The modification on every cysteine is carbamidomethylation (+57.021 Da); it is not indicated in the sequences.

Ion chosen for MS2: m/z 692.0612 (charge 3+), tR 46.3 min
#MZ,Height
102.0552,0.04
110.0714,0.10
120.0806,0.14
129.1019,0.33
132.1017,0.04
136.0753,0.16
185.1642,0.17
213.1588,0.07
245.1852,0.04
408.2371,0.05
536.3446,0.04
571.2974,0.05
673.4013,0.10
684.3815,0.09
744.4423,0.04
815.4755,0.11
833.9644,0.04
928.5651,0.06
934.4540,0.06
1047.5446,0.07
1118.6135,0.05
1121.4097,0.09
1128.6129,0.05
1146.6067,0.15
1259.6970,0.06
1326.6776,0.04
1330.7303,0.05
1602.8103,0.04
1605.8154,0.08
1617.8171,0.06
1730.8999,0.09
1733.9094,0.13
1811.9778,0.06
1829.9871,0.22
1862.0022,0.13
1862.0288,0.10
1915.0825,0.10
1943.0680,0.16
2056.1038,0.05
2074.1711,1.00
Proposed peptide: VLKKSNFEEALAAHKYLL, near certain, 99%
Mods: none | Chemical formula: C97H156N24O26 | Calculated monoisotopic mass: 2073.1623 Da | Precursor error: -0.2 ppm | Explained intensity: 72% | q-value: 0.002 | Residues the ladder does not order: V1-L2, S5-A10
Fragment ions:
- 2074.1711: precursor
- 1829.9871: b16
- 185.1642: a2
- 136.0753: imm. Y
- 1943.0680: b17
- 1146.6067: b10
- 120.0806: imm. F
- 1733.9094: y15
- 815.4755: y7
- 110.0714: imm. H
- 673.4013: y5
- 1915.0825: a17
- 1605.8154: y14
- 213.1588: b2
- 928.5651: y8
- 1259.6970: b11
- 1811.9778: b16-18
- 408.2371: y7^2
- 1118.6135: a10
- 1330.7303: b12
- 245.1852: y2
- 536.3446: y4
- 102.0552: imm. E
- 833.9644: b15^2
- 744.4423: y6
- 132.1017: y1

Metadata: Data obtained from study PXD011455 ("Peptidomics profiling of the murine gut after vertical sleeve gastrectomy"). The biological source of the sample is Mus musculus. Sample conditions: extract: 80% acetonitrile supernatant, HLB solid phase extraction, reduced and alkylated peptides. A protease was not used on the sample before the peptides were measured. Which instrument? Q Exactive.